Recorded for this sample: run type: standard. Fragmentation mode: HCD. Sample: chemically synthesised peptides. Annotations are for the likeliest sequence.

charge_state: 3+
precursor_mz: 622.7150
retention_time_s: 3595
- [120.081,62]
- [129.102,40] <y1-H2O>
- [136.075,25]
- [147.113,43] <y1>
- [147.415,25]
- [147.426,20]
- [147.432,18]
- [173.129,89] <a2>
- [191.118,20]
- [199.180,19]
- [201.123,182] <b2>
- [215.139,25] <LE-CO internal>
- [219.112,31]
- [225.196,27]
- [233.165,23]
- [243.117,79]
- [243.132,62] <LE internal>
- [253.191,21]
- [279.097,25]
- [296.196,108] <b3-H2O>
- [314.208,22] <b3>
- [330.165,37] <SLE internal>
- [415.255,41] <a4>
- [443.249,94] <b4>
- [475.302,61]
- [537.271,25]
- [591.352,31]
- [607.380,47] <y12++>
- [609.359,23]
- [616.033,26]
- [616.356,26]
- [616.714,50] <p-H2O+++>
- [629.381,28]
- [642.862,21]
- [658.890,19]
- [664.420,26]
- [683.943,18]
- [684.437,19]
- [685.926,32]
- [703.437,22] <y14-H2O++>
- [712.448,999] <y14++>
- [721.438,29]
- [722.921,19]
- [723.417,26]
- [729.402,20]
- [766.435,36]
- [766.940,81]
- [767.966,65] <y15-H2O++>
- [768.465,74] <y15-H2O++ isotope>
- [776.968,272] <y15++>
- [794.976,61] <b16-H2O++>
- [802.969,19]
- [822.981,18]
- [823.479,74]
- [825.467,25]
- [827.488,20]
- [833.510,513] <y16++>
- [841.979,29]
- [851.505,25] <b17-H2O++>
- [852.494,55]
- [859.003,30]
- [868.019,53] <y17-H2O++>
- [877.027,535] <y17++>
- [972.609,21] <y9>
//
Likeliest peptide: ISLEPLGALLEKIAASLK (90%)
Mods: none | Chemical formula: C86H152N20O25 | Theoretical neutral mass: 1865.1238 Da | Precursor error: -0.3 ppm | Intensity explained: 74% | Cleavages seen: 7 of 17 | Neutral mass: 1865.123 Da